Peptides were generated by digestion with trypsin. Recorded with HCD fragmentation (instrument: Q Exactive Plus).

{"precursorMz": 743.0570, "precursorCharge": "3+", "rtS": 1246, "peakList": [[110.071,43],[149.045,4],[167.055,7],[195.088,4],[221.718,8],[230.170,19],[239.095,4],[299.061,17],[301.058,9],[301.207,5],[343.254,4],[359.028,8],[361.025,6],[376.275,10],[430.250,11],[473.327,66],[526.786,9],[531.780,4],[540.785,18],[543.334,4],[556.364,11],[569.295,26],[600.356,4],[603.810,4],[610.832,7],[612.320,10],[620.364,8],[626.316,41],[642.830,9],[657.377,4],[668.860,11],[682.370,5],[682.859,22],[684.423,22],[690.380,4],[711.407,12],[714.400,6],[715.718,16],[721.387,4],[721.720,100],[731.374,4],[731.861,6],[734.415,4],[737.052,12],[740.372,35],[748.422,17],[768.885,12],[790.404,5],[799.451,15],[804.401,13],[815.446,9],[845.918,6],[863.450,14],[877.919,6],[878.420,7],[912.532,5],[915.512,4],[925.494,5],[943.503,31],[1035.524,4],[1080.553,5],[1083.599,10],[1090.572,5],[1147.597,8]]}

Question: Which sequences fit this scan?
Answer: (+229.16)-AELGGGTQHGNLDGAM(+15.99)PK(+229.16)
P(correct): 0.99

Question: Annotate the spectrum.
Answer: 110.07 imm. H, 195.09 int. HG, 230.17 intact tag, 301.21 b1, 376.28 y1, 430.25 b2, 473.33 y2, 531.78 b9-H2O^2, 540.79 b9^2, 543.33 b3, 556.36 y3-CH4SO, 569.30 b10^2, 600.36 b4, 610.83 y10-CH4SO^2, 620.36 y3, 626.32 b11^2, 642.83 y10^2, 657.38 b5, 682.86 b12^2, 684.42 y5-CH4SO, 714.40 b6, 721.72 precursor-CH4SO^3, 731.37 b13-H2O^2, 731.86 b13-NH3^2, 737.05 precursor-H2O^3, 740.37 b13^2, 748.42 y5, 768.89 b14^2, 799.45 y6-CH4SO, 804.40 b15^2, 815.45 b7, 863.45 y6, 877.92 b16^2, 878.42 b16^2 isotope, 912.53 y7-CH4SO, 915.51 a8, 925.49 b8-H2O, 943.50 b8, 1080.55 b9, 1083.60 y9-CH4SO, 1090.57 y8, 1147.60 y9

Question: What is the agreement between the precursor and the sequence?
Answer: Error +1.0 ppm vs. calculated m/z 743.0562.

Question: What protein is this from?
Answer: Uncharacterized protein (DQK91_16265, A0A6P1ZH86), residues 523 to 540; the same sequence is also encoded elsewhere (other genes: 1).